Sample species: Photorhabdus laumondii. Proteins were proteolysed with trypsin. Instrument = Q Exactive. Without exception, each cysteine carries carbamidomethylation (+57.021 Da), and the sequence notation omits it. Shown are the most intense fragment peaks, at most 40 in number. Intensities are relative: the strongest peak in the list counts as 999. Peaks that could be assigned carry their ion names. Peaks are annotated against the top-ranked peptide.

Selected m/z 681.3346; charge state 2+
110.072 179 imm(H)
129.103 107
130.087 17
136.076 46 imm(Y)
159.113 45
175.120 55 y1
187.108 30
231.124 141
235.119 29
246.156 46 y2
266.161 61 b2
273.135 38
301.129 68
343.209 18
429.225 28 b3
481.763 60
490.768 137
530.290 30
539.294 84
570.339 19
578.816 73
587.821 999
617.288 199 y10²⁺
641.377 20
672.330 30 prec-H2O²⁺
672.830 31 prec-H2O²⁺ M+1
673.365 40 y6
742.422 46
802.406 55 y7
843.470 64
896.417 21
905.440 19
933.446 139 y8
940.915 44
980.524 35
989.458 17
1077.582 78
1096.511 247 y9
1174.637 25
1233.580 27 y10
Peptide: KHYMEAINEAR
Reliability: 0.99
Modified residues: none
Elemental formula: C58H92N18O18S
Matched intensity: 34%
Backbone bonds with an ion: 7 of 10
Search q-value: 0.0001
Organism: Photorhabdus laumondii
Order not fixed by the main ion series: A6-E9
Probably mixed in: SVPPHTTAAGVPAR/2 at m/z 680.87, with b2 187.11, y3 343.21, y6 570.34, y7 641.38, y8 742.42, y9 843.47, y10 980.52, y11 1077.58, y12 1174.64